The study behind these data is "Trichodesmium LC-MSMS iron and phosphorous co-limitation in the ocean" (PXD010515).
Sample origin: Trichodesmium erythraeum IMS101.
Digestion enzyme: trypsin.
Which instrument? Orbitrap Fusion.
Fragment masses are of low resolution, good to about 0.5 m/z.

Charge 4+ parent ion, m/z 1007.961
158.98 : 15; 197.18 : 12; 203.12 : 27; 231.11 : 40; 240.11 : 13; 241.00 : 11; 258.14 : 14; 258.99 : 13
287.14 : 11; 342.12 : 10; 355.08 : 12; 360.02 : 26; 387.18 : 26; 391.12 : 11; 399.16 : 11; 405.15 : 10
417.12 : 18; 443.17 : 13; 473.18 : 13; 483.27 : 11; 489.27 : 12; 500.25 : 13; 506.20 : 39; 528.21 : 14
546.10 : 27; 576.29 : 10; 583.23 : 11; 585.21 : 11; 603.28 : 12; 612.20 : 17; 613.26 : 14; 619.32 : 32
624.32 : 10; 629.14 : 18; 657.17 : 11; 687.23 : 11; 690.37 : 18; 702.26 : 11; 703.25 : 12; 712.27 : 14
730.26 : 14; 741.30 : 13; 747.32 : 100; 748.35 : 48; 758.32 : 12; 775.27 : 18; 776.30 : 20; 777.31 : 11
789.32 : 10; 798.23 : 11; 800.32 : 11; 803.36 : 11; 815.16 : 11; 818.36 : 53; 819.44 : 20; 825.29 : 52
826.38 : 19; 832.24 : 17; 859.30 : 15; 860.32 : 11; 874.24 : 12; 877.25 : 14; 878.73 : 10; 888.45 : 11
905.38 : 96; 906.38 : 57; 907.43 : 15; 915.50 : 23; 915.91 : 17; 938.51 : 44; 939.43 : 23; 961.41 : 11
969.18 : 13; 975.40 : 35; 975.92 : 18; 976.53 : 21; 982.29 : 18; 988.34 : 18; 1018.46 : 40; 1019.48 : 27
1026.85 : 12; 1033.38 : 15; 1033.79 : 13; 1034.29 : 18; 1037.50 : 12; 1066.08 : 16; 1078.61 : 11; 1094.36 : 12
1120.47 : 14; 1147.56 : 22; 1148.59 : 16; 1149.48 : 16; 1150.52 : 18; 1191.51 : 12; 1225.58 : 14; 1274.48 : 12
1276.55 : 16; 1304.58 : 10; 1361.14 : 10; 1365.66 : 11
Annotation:
203.12,a2 or y3++
231.11,b2
258.14,y2-H2O
387.18,y3-H2O
405.15,y3
417.12,b4
506.20,y4
546.10,b5
619.32,y5
690.37,y6
747.32,y7
800.32,y8-H2O
818.36,y8
819.44,y8 isotope
859.30,b8-H2O
860.32,b8-H2O isotope
877.25,b8
905.38,y9
906.38,y9 isotope
988.34,b9-H2O
1018.46,y10
1019.48,y10 isotope
1147.56,y11
1148.59,y11 isotope
1276.55,y12
Suggested sequence: TEADETTEEISAGALTEEKTEADETTEEISAGALTEEK
How sure: highly likely
Chemical formula: C164H266N40O77 | Calculated monoisotopic mass: 4027.8128 Da | Share of listed intensity explained: 40% | Cleavages seen: 14 of 37 | Protein match: Protein serine/threonine phosphatase (Tery_3509, Q10YS5) | Precursor neutral mass: 4027.815 Da